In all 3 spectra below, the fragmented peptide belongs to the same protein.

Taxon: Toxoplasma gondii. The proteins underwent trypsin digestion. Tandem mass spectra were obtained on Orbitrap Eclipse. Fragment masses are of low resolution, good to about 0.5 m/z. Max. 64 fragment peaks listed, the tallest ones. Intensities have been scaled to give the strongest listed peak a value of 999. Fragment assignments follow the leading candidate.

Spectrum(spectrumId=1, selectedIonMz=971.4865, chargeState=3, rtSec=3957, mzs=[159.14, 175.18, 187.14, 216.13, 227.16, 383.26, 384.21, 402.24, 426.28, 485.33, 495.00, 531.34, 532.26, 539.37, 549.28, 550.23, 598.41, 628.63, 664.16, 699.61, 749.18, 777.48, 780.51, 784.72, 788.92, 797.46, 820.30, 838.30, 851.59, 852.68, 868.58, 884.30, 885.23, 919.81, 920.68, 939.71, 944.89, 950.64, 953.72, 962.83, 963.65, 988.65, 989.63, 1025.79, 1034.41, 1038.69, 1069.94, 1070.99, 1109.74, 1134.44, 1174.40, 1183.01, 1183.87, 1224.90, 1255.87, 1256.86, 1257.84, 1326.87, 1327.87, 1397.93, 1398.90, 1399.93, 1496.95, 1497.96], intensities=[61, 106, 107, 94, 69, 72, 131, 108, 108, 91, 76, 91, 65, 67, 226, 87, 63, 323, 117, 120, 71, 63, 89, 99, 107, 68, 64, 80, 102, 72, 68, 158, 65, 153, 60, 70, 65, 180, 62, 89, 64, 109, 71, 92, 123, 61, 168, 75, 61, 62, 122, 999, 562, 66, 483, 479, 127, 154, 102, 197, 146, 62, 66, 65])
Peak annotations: 1183.01 y25^2+, 1255.87 y12, 1256.86 y12 iso1, 628.63 y12^2+, 549.28 b5, 1397.93 y14, 1069.94 y23^2+, 884.30 y19^2+, 1326.87 y13, 919.81 y20^2+, 1398.90 y14 iso1, 384.21 b4-18, 1034.41 y22^2+, 699.61 y14^2+, 664.16 y13^2+, 988.65 y9, 402.24 b4, 426.28 y8^2+, 187.14 b2, 788.92 y25^3+, 175.18 y1, 1327.87 y13 iso1, 851.59 y8, 784.72 y16^2+, 531.34 b5-18, 780.51 y7, 550.23 b5 iso1, 495.00 y9^2+, 383.26 y3, 852.68 y8 iso1, 989.63 y9 iso1, 749.18 y15^2+, 539.37 y5, 1496.95 y15, 1497.96 y15 iso1, 1134.44 y24^2+, 159.14 a2
Peptide call: DASQM(+15.99)PEAQTAGAAAVAAPGLHALQGVAHR
Match probability: 0.99

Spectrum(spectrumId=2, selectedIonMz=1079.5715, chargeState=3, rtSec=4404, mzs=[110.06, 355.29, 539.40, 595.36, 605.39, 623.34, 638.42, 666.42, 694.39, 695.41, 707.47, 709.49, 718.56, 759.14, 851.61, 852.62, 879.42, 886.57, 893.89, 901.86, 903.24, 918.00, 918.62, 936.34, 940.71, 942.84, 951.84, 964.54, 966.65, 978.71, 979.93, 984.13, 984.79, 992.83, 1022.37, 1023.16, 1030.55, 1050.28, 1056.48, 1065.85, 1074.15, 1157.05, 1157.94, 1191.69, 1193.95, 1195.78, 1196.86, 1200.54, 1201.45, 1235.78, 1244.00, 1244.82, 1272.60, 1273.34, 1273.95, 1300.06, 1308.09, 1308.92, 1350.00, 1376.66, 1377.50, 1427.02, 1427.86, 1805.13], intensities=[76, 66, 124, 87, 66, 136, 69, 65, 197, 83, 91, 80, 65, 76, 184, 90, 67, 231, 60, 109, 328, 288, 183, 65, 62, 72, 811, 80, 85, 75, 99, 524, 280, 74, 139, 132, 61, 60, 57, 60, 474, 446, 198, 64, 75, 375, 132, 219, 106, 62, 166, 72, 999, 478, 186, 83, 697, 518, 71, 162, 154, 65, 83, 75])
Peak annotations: 1272.60 y27^2+, 951.84 y30^3+, 1308.09 y28^2+, 984.13 y31^3+, 1157.05 y24^2+, 918.00 y29^3+, 1200.54 y25^2+, 694.39 b7, 851.61 y9, 1244.00 y26^2+, 1376.66 y29^2+, 1022.37 b11 or y32^3+, 623.34 b6, 539.40 y5, 901.86 y19^2+ or b19^2+, 979.93 y20^2+, 852.62 y9 iso1, 966.65 y10, 1300.06 b28^2+, 695.41 b7 iso1, 709.49 y7, 110.06 H immonium, 1193.95 b25^2+, 1350.00 b29^2+, 638.42 y6, 605.39 b6-18, 355.29 y7^2+, 666.42 a7, 1427.02 y30^2+, 1235.78 y13
Peptide call: ATDPTHAGSSPSAVRPPTASLGVLDAAAVPVAPR
Match probability: 0.99

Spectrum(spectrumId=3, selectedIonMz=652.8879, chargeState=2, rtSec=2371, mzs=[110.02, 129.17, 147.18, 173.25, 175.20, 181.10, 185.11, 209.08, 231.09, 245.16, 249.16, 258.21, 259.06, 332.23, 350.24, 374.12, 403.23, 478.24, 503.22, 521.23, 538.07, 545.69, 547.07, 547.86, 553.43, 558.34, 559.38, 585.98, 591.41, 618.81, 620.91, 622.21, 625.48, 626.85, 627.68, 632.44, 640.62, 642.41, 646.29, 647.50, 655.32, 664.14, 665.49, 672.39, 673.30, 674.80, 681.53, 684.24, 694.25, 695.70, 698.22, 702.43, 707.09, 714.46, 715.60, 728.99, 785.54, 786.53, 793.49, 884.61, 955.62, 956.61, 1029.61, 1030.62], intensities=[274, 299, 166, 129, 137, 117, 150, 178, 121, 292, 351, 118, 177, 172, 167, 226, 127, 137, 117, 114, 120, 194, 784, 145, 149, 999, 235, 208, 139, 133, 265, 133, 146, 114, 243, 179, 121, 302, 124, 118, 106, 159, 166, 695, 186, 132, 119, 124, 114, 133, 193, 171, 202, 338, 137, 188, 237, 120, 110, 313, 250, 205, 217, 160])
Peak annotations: 547.07 y11^2+, 714.46 y7, 884.61 y9, 129.17 y1-18, 110.02 H immonium, 955.62 y10, 332.23 y3 or b3-18, 350.24 b3, 147.18 y1, 185.11 a2, 591.41 b6, 478.24 b5, 715.60 y7 iso1, 403.23 y4 or b4-18, 258.21 y2-17
Peptide call: VLHAGLPTLAGQK
Match probability: 0.99

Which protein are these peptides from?
Oxidoreductase, 2OG-Fe(II) oxygenase family protein (TGME49_290920, S8G8I7).

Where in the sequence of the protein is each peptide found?
ATDPTHAGSSPSAVRPPTASLGVLDAAAVPVAPR (88-121), DASQMPEAQTAGAAAVAAPGLHALQGVAHR (346-375), VLHAGLPTLAGQK (638-650).

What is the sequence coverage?
Of the 967 residues in the protein, the peptides cover 77, or 8%.